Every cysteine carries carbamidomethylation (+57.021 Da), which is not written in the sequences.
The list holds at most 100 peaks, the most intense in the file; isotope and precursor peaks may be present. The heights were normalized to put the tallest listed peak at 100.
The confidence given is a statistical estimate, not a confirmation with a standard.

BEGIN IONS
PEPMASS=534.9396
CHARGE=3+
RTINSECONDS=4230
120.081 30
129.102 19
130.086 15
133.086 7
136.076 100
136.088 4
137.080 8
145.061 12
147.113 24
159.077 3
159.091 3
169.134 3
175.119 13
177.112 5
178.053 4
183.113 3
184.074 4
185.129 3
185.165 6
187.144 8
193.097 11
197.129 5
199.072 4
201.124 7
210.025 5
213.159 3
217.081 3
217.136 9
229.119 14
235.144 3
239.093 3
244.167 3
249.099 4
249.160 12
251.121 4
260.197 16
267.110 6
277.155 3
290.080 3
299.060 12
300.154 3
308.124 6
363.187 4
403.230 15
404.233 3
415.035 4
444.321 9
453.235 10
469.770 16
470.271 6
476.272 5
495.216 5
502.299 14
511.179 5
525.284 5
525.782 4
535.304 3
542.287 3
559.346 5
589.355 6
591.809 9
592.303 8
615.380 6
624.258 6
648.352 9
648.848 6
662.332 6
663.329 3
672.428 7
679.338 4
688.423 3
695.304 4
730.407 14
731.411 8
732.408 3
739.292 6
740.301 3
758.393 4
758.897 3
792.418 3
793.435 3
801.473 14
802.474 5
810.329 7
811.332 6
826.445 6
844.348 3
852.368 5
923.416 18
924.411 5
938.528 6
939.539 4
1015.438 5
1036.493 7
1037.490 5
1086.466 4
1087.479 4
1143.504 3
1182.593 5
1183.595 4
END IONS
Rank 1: SGYIDEHELDALLK
Conf.: 0.99
Lower-ranked matches: nothing close
Mods: none
Molecular formula: C71H111N17O25
Calculated mass: 1601.7937 Da
Error: +2.0 ppm
Bond coverage: 12 of 13
Fragment matches:
m/z 129.102: y1-H2O
m/z 130.086: y1-NH3
m/z 136.076: imm Y
m/z 137.080: imm Y iso1
m/z 145.061: b2
m/z 147.113: y1
m/z 187.144: y3^2
m/z 260.197: y2
m/z 300.154: internal LDA
m/z 308.124: b3
m/z 444.321: y4
m/z 469.770: y8^2
m/z 470.271: y8^2 iso1
m/z 495.216: internal IDEH
m/z 511.179: internal DEHE
m/z 525.284: y9-H2O^2
m/z 525.782: y9-H2O^2 iso1
m/z 559.346: y5
m/z 591.809: y10^2
m/z 648.352: y11^2
m/z 648.848: y11^2 iso1
m/z 672.428: y6
m/z 758.393: y13^2
m/z 758.897: y13^2 iso1
m/z 801.473: y7
m/z 802.474: y7 iso1
m/z 938.528: y8
m/z 939.539: y8 iso1
m/z 1182.593: y10
m/z 1183.595: y10 iso1

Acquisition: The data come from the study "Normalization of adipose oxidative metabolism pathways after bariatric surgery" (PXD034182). The origin of the sample is Homo sapiens. Recorded for this sample: material: subcutaneous abdominal adipose tissue; clinical group: morbid obesity; time: baseline (at surgery). Proteins were digested with trypsin. Instrument = Q Exactive HF; fragmentation = HCD.